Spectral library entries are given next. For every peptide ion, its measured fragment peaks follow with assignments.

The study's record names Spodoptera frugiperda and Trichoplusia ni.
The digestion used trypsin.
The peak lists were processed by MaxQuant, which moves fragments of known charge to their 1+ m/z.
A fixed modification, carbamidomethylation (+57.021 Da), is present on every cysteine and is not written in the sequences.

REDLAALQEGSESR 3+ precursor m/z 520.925
129.102 (2%), 130.087 (2%), 147.113 (3%), 149.045 (4%), 167.056 (7%)
168.056 (2%), 215.140 (3%), 223.063 (3%), 239.096 (3%), 241.080 (3%)
242.150 (4%) LQ internal, 258.109 (6%) QE internal, 260.197 (3%), 262.151 (10%) y2+, 281.052 (2%)
299.061 (45%), 301.060 (26%), 328.672 (2%) b6++, 344.978 (3%), 345.977 (3%)
346.975 (5%), 359.029 (3%), 359.156 (4%), 361.026 (6%), 371.231 (3%)
388.257 (4%), 391.193 (3%) y3+, 401.177 (5%) b3+, 415.036 (4%), 416.038 (5%)
417.035 (13%), 460.206 (6%), 478.227 (5%) y4+, 499.293 (4%), 514.265 (10%) b4+
517.302 (11%), 527.295 (17%), 535.248 (40%) y5+, 570.337 (7%), 573.288 (2%)
585.300 (28%) b5+, 598.332 (26%), 618.346 (30%), 628.343 (13%) a6+, 646.277 (6%) y6-H2O+
656.338 (96%) b6+, 657.354 (3%), 664.290 (44%) y6+, 683.368 (6%), 699.378 (16%)
719.395 (57%), 727.375 (100%), 741.426 (12%) a7+, 769.422 (34%) b7+, 774.337 (11%) y7-H2O+
775.324 (22%) y7-NH3+, 792.349 (29%) y7+, 812.466 (4%), 832.479 (11%), 840.458 (16%)
897.484 (9%) b8+, 905.426 (4%) y8+, 941.503 (4%), 1040.559 (7%)
How sure: confident